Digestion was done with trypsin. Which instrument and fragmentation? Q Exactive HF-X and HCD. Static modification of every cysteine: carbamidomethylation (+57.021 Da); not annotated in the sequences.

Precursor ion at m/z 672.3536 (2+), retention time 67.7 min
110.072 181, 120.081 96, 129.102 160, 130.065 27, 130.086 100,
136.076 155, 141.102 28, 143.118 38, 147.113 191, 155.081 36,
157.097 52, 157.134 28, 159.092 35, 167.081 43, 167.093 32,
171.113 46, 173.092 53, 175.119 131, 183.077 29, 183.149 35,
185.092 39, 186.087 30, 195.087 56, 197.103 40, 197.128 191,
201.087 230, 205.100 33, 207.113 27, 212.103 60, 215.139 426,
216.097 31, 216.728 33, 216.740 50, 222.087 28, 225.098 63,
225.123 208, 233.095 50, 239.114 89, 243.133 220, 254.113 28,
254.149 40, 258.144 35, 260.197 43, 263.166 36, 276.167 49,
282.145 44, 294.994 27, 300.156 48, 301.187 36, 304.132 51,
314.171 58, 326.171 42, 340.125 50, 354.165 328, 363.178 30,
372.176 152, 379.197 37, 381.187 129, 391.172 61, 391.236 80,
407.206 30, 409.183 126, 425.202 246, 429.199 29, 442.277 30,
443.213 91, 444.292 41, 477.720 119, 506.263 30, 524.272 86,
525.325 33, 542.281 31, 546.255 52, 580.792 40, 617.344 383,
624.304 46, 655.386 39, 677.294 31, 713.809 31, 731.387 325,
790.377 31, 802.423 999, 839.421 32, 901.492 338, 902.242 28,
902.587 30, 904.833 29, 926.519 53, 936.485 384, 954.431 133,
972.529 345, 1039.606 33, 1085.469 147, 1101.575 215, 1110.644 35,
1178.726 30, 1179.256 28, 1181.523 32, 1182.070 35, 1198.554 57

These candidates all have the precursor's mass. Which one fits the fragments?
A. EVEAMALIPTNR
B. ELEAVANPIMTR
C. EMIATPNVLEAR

Option B. b and y ions with a match: 2 for A, 13 for B and 2 for C.

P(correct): 99%
Peak labels:
- 175.119: y1
- 276.167: y2
- 407.206: y3
- 617.344: y5
- 731.387: y6
- 802.423: y7
- 901.492: y8
- 972.529: y9
- 1101.575: y10
- 243.133: b2
- 372.176: b3
- 443.213: b4
- 542.281: b5
- 225.123: b2-H2O
- 354.165: b3-H2O
- 425.202: b4-H2O
- 524.272: b5-H2O
- 215.139: a2
- 143.118: internal AV-CO
- 171.113: internal AV
- 173.092: internal EA-CO
- 183.077: internal EA-H2O
- 186.087: internal AN
- 201.087: internal EA
- 205.100: internal MT-CO
- 212.103: internal NP
- 233.095: internal MT
- 282.145: internal EAV-H2O
- 300.156: internal EAV
- 314.171: internal LEA